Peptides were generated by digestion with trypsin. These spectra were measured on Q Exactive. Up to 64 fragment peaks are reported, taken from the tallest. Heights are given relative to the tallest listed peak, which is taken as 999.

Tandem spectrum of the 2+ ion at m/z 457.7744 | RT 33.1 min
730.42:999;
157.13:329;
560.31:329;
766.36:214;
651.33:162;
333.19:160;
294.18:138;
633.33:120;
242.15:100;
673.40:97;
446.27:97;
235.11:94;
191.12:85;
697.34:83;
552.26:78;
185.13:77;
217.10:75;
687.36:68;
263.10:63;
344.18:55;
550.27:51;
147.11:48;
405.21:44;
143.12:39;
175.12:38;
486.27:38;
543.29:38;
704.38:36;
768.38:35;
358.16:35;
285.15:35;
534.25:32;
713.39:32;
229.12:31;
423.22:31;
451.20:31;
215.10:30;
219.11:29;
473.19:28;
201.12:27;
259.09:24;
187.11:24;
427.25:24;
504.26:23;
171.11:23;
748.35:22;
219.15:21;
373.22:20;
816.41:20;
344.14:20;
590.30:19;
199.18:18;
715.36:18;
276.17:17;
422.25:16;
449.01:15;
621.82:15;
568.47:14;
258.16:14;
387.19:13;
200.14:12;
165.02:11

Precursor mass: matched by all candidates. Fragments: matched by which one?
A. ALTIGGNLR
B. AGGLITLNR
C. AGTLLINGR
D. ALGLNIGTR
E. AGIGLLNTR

D.

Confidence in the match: 99%
Explained peaks: 143.12 -> int LG-CO | 157.13 -> a2 | 171.11 -> int LG | 175.12 -> y1 | 185.13 -> b2 | 242.15 -> b3 | 258.16 -> y2-H2O | 276.17 -> y2 | 285.15 -> int GLN | 333.19 -> y3 | 422.25 -> y8(2+) | 446.27 -> y4 | 543.29 -> y5-NH3 | 560.31 -> y5 | 673.40 -> y6 | 713.39 -> y7-NH3 | 730.42 -> y7
Probable co-eluting peptide: FDVEEFK/2 at m/z 457.22, with 147.11 -> y1 | 263.10 -> b2 | 294.18 -> y2 | 423.22 -> y3 | 552.26 -> y4 | 651.33 -> y5 | 766.36 -> y6